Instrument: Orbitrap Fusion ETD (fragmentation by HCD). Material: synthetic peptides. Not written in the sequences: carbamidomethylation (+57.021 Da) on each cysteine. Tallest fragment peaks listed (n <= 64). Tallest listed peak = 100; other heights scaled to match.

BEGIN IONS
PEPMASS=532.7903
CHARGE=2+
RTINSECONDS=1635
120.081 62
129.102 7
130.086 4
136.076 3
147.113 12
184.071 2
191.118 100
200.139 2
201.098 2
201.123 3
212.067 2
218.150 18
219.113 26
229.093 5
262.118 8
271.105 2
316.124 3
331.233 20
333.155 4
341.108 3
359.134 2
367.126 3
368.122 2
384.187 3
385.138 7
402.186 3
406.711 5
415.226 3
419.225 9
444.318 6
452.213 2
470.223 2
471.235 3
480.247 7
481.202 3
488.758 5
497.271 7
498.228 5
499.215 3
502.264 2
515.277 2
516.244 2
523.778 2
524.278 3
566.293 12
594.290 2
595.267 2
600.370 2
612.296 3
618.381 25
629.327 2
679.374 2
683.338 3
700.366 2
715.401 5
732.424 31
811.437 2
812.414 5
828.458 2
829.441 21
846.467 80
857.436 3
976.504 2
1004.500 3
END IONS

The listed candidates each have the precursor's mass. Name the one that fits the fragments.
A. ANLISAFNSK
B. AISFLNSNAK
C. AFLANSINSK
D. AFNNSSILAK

D; AFNNSSILAK.

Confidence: 0.99
Interpreted peaks: a2 at 191.118; y8 at 846.467; F immonium at 120.081; y7 at 732.424; b2 at 219.113; y6 at 618.381; y3 at 331.233; y2 at 218.150; y1 at 147.113; internal FN at 262.118; y9^2 at 497.271; y1-H2O at 129.102; y4 at 444.318; y9-NH3^2 at 488.758; y7-NH3 at 715.401; internal NN at 229.093; y1-NH3 at 130.086; b3 at 333.155; internal NNS at 316.124; p-NH3^2 at 524.278; y2-NH3 at 201.123; y8-NH3^2 at 415.226; y9-NH3 at 976.504; y8-H2O at 828.458; y6-H2O at 600.370; y2-H2O at 200.139; internal NN-CO at 201.098